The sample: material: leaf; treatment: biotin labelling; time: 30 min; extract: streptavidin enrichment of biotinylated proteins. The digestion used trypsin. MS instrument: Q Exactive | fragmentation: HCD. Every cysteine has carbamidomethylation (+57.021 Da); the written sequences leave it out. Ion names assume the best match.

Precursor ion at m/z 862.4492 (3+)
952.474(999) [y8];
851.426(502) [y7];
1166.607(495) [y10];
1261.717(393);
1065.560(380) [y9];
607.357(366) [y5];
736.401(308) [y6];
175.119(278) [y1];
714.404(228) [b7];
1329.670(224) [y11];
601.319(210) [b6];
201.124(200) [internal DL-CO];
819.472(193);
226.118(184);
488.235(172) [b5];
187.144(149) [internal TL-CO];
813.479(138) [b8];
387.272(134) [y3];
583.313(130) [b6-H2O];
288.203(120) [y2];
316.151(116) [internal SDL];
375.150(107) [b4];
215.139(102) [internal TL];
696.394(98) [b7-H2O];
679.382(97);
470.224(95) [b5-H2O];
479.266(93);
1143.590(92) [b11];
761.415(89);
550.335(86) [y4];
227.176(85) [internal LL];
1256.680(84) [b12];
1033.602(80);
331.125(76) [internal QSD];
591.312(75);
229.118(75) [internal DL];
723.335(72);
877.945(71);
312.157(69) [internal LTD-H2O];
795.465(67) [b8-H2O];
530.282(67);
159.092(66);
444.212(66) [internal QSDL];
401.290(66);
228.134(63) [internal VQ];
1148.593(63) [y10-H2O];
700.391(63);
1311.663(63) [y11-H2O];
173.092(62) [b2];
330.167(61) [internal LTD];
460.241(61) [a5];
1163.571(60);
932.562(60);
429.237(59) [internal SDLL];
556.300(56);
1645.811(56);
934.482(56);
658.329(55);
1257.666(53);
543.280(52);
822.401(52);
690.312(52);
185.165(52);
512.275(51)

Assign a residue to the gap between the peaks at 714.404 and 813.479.
The peaks are 99.075 apart, matching valine (V) with residue mass 99.068.

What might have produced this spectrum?
ATSDLLLVQSDLYTLTDEGYVIR
How sure: 0.99

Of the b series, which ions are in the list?
b2, b4, b5, b6, b7, b8, b11 and b12.

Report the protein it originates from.
UTP--glucose-1-phosphate uridylyltransferase (LOC104220544, A0A1U7VPA2, Nicotiana sylvestris), residues 367 to 389; it is shared, with other genes numbering 3.